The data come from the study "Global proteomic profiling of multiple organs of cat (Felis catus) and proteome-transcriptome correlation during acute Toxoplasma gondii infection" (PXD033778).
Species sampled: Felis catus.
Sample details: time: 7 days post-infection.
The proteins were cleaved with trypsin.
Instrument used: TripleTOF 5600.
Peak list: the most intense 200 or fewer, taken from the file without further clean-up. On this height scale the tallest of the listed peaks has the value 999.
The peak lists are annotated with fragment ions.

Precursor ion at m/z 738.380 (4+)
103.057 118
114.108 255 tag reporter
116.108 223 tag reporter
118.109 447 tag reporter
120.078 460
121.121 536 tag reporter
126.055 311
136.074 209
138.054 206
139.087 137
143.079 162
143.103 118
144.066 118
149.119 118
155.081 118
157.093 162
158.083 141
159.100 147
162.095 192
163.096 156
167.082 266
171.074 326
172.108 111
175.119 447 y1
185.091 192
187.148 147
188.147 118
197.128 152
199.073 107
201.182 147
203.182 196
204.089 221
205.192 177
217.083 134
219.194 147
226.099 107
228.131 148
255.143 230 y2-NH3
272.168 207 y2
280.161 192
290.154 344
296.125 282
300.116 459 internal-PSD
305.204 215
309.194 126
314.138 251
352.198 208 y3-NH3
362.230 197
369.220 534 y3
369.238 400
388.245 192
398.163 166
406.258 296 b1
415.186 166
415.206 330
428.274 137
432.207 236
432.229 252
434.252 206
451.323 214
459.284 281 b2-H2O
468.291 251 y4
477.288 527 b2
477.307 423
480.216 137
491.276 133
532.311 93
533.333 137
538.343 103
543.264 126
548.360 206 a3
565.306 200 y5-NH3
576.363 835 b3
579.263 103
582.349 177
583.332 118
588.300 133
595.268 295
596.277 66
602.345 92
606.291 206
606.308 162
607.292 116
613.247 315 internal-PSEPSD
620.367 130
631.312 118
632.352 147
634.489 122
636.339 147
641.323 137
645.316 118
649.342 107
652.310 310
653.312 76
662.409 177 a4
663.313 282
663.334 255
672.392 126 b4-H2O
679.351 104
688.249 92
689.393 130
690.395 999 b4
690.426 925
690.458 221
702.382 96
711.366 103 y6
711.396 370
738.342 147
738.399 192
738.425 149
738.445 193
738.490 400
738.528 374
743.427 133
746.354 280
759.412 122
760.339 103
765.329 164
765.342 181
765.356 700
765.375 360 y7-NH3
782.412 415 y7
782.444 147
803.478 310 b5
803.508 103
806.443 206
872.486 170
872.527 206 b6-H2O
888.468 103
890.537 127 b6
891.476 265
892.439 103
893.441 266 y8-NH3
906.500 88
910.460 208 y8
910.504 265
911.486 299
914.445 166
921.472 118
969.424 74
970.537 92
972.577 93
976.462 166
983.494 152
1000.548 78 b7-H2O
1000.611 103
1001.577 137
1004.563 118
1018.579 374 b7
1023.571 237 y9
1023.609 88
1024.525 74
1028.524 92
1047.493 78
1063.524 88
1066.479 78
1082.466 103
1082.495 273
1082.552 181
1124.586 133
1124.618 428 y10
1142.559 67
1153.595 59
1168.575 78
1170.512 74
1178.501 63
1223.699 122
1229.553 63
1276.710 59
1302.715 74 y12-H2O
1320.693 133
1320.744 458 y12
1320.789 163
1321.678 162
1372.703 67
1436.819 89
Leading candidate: [iTRAQ8plex]-TAVNISQPSEPSDPVTIQAENVPPR
Match probability: 99%
Also possible: none
Calculated monoisotopic mass: 2949.5350 Da; Explained intensity: 32%; Bonds covered: 17 of 24; Species: Felis catus; Residues the ladder does not order: P8-D13, P14-V15, E20-N21